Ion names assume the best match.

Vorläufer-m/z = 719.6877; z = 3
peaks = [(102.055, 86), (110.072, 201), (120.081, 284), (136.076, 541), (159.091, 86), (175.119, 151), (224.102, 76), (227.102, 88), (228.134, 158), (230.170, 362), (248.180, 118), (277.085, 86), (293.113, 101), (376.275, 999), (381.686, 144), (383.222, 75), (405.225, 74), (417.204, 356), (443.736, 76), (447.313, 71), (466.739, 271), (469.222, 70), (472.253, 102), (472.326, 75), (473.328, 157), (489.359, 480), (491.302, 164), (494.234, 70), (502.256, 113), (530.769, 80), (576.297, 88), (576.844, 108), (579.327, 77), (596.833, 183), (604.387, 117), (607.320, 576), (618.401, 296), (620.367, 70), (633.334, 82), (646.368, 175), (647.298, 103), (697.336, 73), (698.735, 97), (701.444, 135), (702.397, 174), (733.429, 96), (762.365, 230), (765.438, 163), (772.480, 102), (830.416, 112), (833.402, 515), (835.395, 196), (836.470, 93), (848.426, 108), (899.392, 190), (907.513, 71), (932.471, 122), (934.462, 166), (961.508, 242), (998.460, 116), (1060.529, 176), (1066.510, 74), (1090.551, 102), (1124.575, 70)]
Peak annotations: {"imm. F": 120.081, "y1+": 175.119, "cleaved tag": 230.170, "y3-CH4SO+": 405.225, "y3+": 469.222, "b3+": 576.297, "y5-CH4SO+": 633.334, "y5+": 697.336, "b5+": 762.365, "b6+": 833.402, "y7-CH4SO+": 835.395, "y7+": 899.392, "b7+": 932.471, "y8-CH4SO+": 934.462, "y8+": 998.460, "b9+": 1060.529, "y10-CH4SO+": 1090.551}
Best hit: [TMT6plex]-SVC[Carbamidomethyl]ADAVAGVVSDLDFM[Oxidation]R - 99%
Modifications: a TMT 6/10/11-plex tag on the N-terminus, carbamidomethylation on C3 and oxidation on M17; Monoisotopic mass: 2156.0445 Da; Share of listed intensity explained: 27%; Bonds covered: 10 of 17; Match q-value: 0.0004; Stretches of unproven order: S1-C3, A4-D5, A8-G9, S12-D13, L14-D15, F16-M17

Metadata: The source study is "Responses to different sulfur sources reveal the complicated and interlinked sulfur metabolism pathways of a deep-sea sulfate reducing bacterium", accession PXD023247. The sample was sourced from Oceanidesulfovibrio marinus. The digest was prepared with trypsin. Acquisition details: instrument Q Exactive Plus, fragmentation HCD.